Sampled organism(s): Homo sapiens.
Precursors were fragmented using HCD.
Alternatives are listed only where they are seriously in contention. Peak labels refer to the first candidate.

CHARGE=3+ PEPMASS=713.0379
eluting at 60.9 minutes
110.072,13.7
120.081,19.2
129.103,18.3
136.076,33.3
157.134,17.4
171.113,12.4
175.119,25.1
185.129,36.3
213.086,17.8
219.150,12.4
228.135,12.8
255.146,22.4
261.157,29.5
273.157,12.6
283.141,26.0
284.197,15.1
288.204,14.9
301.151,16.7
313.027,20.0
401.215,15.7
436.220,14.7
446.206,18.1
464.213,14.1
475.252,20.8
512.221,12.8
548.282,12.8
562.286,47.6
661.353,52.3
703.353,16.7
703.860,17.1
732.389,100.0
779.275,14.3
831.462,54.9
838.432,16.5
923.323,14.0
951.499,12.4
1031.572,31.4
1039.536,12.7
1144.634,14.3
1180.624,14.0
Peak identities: 129.10: y1-H2O+; 136.08: imm Y; 171.11: int. VA; 213.09: int. PD; 261.16: y2+; 284.20: int. LVA; 475.25: y4+; 562.29: y5+; 661.35: y6+; 732.39: y7+; 831.46: y8+; 1031.57: y10+
Ranking:
* GSVYPDIC[+57.0215]TISLVAVSDVNK - very likely, 90%
Modified residues: carbamidomethylation on C8
Elemental formula: C93H153N23O32S
Calculated monoisotopic mass: 2136.0773 Da
Protein: Protein arginine N-methyltransferase 3 (PRMT3, O60678)